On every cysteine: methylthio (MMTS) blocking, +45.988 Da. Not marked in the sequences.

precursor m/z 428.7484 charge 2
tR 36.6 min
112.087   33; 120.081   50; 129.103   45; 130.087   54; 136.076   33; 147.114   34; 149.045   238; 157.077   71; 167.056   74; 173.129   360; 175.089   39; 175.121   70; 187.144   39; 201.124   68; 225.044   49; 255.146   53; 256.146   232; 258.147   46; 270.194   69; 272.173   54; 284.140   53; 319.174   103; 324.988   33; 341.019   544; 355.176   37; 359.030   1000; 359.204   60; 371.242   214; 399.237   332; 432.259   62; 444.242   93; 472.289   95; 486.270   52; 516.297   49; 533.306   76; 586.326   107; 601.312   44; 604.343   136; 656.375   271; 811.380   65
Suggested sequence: SLGLDVPR
Probability correct: 99%
Other possibilities: none
PTMs: none | Calculated mass: 855.4814 Da | Precursor error: +1.0 ppm | Explained intensity: 24% | Cleavages seen: 6 of 7 | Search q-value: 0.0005 | Source protein: 2-isopropylmalate synthase 2, mitochondrial (LEU9, Q12166) | Position in protein: 428-435 | Organism: Saccharomyces cerevisiae
What each peak is:
112.087	immonium R-NH3
173.129	a(2)
175.121	y(1)
201.124	b(2)
255.146	y(2)-NH3
258.147	b(3)
272.173	y(2)
371.242	y(3)
486.270	y(4)
656.375	y(6)

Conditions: Material from Saccharomyces cerevisiae was analysed. Digestion protease: trypsin.